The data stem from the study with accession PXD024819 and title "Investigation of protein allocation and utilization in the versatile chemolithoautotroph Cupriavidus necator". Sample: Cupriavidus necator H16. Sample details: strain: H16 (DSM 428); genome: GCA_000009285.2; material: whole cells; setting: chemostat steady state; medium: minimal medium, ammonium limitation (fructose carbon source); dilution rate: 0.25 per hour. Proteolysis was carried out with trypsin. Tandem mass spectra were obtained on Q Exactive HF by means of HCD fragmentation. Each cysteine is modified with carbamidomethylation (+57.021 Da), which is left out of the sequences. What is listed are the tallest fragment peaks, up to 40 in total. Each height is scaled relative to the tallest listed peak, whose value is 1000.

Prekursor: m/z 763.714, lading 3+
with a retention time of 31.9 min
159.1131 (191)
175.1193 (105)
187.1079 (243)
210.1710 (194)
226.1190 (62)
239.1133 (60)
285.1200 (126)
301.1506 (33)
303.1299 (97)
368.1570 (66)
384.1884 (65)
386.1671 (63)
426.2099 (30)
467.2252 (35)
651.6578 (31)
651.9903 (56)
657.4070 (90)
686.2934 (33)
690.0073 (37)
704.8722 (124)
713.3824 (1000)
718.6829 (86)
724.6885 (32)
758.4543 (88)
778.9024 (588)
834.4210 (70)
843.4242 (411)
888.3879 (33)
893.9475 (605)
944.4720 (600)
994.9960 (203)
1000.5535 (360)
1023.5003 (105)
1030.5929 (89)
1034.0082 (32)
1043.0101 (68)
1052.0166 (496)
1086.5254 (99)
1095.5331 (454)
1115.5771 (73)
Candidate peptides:
1. VSGGTTTEMPGRN[+0.9840]NQTGAALGIR (prob. 0.70)
2. VSGGTTTEMPGRNN[+0.9840]QTGAALGIR (prob. 0.25)
Too few site-determining ions to place the modification firmly.
Protein match: Porin (H16_A0083, Q0KFI6)
Location: 340-362
Organism: Cupriavidus necator
Precursor neutral mass: 2288.120 Da
Identified fragments under the best match: y14^2 = 713.3824, y17^2 = 893.9475, y18^2 = 944.4720, y15^2 = 778.9024, y21^2 = 1052.0166, y22^2 = 1095.5331, y16^2 = 843.4242, y10 = 1000.5535, b2 = 187.1079, y19^2 = 994.9960, a2 = 159.1131, y14-17^2 = 704.8722, y1 = 175.1193, y20^2 = 1023.5003, y22-18^2 = 1086.5254, int SGGT = 303.1299, y7 = 657.4070, y8 = 758.4543, y11 = 1115.5771, y16-18^2 = 834.4210, y21-18^2 = 1043.0101, b5-18 = 384.1884, b3-18 = 226.1190, b4 = 301.1506, int PGRN[+0.9840] = 426.2099